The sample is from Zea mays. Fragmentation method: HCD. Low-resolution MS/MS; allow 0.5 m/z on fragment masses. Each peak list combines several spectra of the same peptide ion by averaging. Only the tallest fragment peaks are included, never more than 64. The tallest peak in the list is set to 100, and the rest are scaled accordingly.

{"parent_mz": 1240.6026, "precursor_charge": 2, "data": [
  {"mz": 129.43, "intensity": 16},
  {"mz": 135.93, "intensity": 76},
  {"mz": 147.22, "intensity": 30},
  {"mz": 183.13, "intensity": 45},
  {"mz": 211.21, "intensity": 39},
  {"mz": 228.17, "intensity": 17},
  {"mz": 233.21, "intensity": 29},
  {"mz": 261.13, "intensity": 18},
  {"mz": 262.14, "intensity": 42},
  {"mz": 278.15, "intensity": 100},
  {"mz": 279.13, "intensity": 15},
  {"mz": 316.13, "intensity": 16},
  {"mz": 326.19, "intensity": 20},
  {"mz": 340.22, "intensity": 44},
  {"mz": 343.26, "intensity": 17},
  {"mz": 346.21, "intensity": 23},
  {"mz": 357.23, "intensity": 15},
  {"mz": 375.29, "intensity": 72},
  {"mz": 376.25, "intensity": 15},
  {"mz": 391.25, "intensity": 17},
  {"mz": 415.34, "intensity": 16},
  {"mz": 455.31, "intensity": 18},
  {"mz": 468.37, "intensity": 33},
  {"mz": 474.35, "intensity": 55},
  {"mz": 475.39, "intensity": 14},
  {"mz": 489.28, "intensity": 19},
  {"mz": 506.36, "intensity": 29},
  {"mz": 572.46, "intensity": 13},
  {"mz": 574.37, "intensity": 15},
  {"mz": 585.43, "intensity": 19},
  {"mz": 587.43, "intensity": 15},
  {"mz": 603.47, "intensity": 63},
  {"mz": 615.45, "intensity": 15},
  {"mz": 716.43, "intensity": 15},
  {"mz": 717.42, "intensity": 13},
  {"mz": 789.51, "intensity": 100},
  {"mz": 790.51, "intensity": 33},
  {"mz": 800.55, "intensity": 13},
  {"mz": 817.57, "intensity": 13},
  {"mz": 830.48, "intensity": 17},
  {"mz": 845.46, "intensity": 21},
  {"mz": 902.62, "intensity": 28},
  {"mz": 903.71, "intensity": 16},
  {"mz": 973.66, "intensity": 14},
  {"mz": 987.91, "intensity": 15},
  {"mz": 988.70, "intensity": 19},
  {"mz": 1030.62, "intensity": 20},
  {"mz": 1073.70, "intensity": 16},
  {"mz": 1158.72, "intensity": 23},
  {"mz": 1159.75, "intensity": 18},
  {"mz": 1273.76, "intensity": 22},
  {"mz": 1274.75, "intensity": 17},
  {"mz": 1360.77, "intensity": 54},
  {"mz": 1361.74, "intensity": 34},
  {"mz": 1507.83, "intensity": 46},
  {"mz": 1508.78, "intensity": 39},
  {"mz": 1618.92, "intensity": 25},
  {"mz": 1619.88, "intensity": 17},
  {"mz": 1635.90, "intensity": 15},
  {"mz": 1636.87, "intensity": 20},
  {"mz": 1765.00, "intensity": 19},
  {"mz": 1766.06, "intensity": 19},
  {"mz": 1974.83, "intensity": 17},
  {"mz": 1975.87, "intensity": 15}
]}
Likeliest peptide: YNLDPLEQFSDQQIWEVLDK
Estimated probability: 0.99
Alternatives: none in contention
Chemical formula: C113H166N26O37
Stretches of unproven order: Y1-N2, P5-L6
Labelled peaks: y1 = 147.22 | y2 = 262.14 | y3 = 375.29 | y4 = 474.35 | y5 = 603.47 | y6 = 789.51 | y7 = 902.62 | y8 = 1030.62 | y9 = 1158.72 | y10 = 1273.76 | y11 = 1360.77 | y12 = 1507.83 | y13 = 1635.90 | y14 = 1765.00 | b2 = 278.15 | b3 = 391.25 | b4 = 506.36 | b6 = 716.43 | b7 = 845.46 | b8 = 973.66 | y3-H2O = 357.23 | y13-NH3 = 1618.92 | b2-NH3 = 261.13 | b4-NH3 = 489.28 | a7 = 817.57 | y5-H2O or b5-H2O = 585.43 | y3 iso1 = 376.25 | y4 iso1 = 475.39 | y6 iso1 = 790.51 | y7 iso1 = 903.71 | y9 iso1 = 1159.75 | y10 iso1 = 1274.75 | y11 iso1 = 1361.74 | y12 iso1 = 1508.78 | y13-NH3 iso1 = 1619.88 | y14 iso1 = 1766.06